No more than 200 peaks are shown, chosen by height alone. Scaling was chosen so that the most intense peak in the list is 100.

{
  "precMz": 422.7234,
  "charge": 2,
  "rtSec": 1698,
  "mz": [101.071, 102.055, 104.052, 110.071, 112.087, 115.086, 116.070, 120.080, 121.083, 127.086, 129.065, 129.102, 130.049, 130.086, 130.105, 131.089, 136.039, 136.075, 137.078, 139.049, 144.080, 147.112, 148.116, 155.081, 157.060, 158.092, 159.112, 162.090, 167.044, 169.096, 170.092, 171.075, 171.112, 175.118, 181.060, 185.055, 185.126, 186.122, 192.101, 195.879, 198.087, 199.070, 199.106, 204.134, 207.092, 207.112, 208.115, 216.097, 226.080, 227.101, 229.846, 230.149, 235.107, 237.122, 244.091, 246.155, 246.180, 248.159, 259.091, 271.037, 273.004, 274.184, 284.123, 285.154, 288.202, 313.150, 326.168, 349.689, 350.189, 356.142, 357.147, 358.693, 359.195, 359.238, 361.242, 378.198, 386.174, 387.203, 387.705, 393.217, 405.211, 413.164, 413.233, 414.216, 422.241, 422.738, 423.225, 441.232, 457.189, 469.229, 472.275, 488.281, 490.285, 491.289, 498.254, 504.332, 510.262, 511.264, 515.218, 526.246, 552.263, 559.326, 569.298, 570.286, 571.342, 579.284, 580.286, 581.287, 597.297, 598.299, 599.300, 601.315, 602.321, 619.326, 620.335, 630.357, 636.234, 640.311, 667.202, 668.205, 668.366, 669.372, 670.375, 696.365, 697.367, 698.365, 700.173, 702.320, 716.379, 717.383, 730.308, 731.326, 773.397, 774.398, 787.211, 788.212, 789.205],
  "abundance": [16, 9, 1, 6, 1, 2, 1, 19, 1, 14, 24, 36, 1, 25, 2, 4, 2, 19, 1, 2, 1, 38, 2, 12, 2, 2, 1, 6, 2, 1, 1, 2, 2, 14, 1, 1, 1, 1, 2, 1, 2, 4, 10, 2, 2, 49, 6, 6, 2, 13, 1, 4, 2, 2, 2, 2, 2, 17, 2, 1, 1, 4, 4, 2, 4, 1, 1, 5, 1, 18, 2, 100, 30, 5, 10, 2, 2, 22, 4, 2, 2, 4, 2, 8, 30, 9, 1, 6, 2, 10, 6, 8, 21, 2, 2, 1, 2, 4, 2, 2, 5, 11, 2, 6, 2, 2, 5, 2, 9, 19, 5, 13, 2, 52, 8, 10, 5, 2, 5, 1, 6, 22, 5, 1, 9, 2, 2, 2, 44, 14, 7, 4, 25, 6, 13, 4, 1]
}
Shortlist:
#1 AGPEEITK (prob. 0.99)
PTMs: none | Precursor error: -1.8 ppm | Cleavages seen: 7 of 7 | Organism: Vibrio cholerae | Residues the ladder does not order: none
Annotation:
y1	147.112
y2	248.159
y3	361.242
y4	490.285
y5	619.326
y6	716.379
y6++	358.693
y7	773.397
y7++	387.203
b2	129.065
y1-H2O	129.102
y1-NH3	130.086
y2-H2O	230.149
y4-H2O	472.275
y5-H2O	601.315
y6-H2O++	349.689
y7-H2O++	378.198
a2	101.071
GP-CO internal	127.086
GP internal	155.081
PE-CO internal	199.106
PE internal	227.101
EE internal	259.091
GPE internal	284.123
PEE internal	356.142
GPEE internal	413.164
PEEI internal	469.229
Imm-E	102.055
y1-H2O isotope	130.105
y1-NH3 isotope	131.089
y1 isotope	148.116
y6-H2O++ isotope	350.189
PEE internal isotope	357.147
y6++ isotope	359.195
y7++ isotope	387.705
y4 isotope	491.289
y5-H2O isotope	602.321
y5 isotope	620.335
y6 isotope	717.383
y7 isotope	774.398

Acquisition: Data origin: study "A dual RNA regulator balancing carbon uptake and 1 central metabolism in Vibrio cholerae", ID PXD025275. This one is from Vibrio cholerae O1 biovar El Tor str. N16961. The sample: material: cell lysate immunoprecipitate; genotype: wild type with SPA-tagged vcdP over-expression plasmid; treatment: anti-FLAG pull-down; medium: LB; time: mid-log phase. Protein digestion was performed with trypsin. Which instrument and fragmentation? Q Exactive Plus and HCD.